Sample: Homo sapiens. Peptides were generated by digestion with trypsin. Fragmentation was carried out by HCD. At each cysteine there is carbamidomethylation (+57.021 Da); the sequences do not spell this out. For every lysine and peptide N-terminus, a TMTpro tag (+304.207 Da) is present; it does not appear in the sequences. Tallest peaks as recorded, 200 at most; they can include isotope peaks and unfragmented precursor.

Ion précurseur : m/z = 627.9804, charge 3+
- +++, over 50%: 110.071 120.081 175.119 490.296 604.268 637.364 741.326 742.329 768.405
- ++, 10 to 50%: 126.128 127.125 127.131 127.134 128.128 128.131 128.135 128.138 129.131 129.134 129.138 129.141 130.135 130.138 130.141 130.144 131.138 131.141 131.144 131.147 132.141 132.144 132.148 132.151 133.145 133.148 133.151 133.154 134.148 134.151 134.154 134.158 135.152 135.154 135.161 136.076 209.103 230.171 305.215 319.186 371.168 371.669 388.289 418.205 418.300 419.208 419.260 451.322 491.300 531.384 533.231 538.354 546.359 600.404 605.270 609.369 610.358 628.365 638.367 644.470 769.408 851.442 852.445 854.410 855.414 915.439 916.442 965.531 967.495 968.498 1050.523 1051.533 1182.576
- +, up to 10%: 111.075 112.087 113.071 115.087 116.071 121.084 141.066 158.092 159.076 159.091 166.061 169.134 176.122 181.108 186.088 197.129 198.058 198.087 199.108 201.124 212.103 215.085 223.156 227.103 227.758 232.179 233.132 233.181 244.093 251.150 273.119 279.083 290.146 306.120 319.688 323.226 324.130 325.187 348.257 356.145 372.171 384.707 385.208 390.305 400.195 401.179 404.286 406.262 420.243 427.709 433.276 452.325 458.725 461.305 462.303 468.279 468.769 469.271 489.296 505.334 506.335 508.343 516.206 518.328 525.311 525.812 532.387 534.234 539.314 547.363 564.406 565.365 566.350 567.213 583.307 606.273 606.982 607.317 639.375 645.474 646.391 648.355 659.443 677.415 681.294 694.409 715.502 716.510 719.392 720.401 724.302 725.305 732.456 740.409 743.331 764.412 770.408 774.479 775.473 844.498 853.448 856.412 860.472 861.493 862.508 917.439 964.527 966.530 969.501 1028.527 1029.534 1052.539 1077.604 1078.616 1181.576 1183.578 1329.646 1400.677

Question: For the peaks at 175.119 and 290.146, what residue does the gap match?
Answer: Here the gap is 115.027, a match for aspartate (D) with its residue mass of 115.027.

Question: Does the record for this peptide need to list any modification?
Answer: Yes, the peptide is modified: oxidation on M5.

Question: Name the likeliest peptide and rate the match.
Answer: NAFMM(ox)LIHADQDR, 0.99

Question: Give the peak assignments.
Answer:
  110.071 imm H
  120.081 imm F
  637.364 b_3+
  741.326 y_6+
  490.296 b_2+
  175.119 y_1+
  604.268 y_5+
  768.405 b_4+
  742.329 y_6+ M+1
  134.148 reporter ion
  418.205 y_3+
  133.145 reporter ion
  132.148 reporter ion
  132.141 reporter ion
  638.367 b_3+ M+1
  130.141 reporter ion
  133.151 reporter ion
  371.168 y_6++
  130.135 reporter ion
  131.144 reporter ion
  127.131 reporter ion
  129.131 reporter ion
  126.128 reporter ion
  127.125 reporter ion
  769.408 b_4+ M+1
  129.138 reporter ion
  128.135 reporter ion
  132.144 reporter ion
  854.410 y_7+
  131.147 reporter ion
  134.154 reporter ion
  131.138 reporter ion
  131.141 reporter ion
  128.138 reporter ion
  135.161 reporter ion
  128.128 reporter ion
  605.270 y_5+ M+1
  130.144 reporter ion
  135.152 reporter ion
  133.154 reporter ion
  133.148 reporter ion
  130.138 reporter ion
  135.154 reporter ion
  855.414 y_7+ M+1
  129.141 reporter ion
  134.151 reporter ion
  128.131 reporter ion
  127.134 reporter ion
  305.215 intact tag
  134.158 reporter ion
  851.442 b_5-CH4SO+
  132.151 reporter ion
  129.134 reporter ion
  915.439 b_5+
  852.445 b_5-CH4SO+ M+1
  533.231 y_4+
  371.669 y_6++ M+1
  916.442 b_5+ M+1
  419.260 b_1+
  609.369 a_3+
  491.300 b_2+ M+1
  209.103 int(HA)
  419.208 y_3+ M+1
  967.495 y_8+
  965.531 b_6-CH4SO+ M+1
  1182.576 y_10-CH4SO+ M+1
  121.084 imm F M+1
  964.527 b_6-CH4SO+
  743.331 y_6+ M+2
  158.092 y_1-NH3+
  1181.576 y_10-CH4SO+
  181.108 int(HA-CO)
  770.408 b_4+ M+2
  534.234 y_4+ M+1
  724.302 y_6-NH3+
  1028.527 b_6+
  112.087 imm R-NH3
  251.150 int(IH)
  111.075 imm H M+1
  917.439 b_5+ M+2
  639.375 b_3+ M+2
  725.305 y_6-NH3+ M+1
  1029.534 b_6+ M+1
  853.448 b_5-CH4SO+ M+2
  324.130 int(HAD)
  856.412 y_7+ M+2
  273.119 y_2-NH3+
  401.179 y_3-NH3+
  1183.578 y_10-CH4SO+ M+2
  372.171 y_6++ M+2
  740.409 a_4+
  244.093 int(DQ)
  279.083 int(MM(ox))
  400.195 y_3-H2O+
  516.206 y_4-NH3+
  290.146 y_2+
  966.530 b_6-CH4SO+ M+2
  606.273 y_5+ M+2
  1077.604 b_7-CH4SO+
  427.709 y_7++
  176.122 y_1+ M+1
  223.156 int(IH-CO)

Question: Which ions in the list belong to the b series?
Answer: b1, b2, b3, b4, b5 and b6.

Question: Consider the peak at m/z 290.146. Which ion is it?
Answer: Assignment for m/z 290.146: y_2+, i.e. the last 2 residues (DR), charge 1+.

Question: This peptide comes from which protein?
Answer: Coatomer subunit beta (COPB1, P53618), residues 192 to 204.

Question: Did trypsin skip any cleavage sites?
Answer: No site was missed.